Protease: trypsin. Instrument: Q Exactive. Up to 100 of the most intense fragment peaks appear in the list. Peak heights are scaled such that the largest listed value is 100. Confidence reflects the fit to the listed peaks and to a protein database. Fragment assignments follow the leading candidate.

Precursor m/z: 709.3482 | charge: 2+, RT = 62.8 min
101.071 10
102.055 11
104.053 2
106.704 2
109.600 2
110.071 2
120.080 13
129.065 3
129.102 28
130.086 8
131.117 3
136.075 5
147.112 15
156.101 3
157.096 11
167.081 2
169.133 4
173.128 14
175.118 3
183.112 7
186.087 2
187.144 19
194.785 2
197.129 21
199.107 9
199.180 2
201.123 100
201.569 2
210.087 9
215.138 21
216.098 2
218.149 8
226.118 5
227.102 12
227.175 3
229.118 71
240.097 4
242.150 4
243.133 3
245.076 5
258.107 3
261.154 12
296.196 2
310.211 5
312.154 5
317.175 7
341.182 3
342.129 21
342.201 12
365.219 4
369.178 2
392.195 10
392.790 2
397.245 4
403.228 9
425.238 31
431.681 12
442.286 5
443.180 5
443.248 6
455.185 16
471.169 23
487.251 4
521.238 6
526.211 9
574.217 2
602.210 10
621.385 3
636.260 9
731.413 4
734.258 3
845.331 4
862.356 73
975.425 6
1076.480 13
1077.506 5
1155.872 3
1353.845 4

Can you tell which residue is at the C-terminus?
K = lysine.

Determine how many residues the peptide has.
Residues: 12.

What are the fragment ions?
y1: 147.112
y2: 261.154
y3: 392.195
y4: 521.238
y5: 636.260
y7: 862.356
y7++: 431.681
y9: 1076.480
b2: 229.118
b3: 342.201
b4: 443.248
y1-H2O: 129.102
y1-NH3: 130.086
y7-NH3: 845.331
b4-H2O: 425.238
a2: 201.123
internal-LT-CO: 187.144
internal-LT-H2O: 197.129
internal-PE-CO: 199.107
internal-LL-CO: 199.180
internal-LT: 215.138
internal-PE: 227.102
internal-LL: 227.175
internal-ED: 245.076
internal-PED: 342.129
internal-PEDE: 471.169
internal-PEDEM: 602.210
E immonium: 102.055
M immonium: 104.053

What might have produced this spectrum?
DLLTLPEDEMNK
Estimated confidence: 99%

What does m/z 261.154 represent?
m/z 261.154 = y2; the last 2 residues (NK), charge 1+.

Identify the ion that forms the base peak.
The signal at m/z 201.123 corresponds to a2, namely the first 2 residues (DL), charge 1+, minus CO.

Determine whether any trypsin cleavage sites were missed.
Count: 0.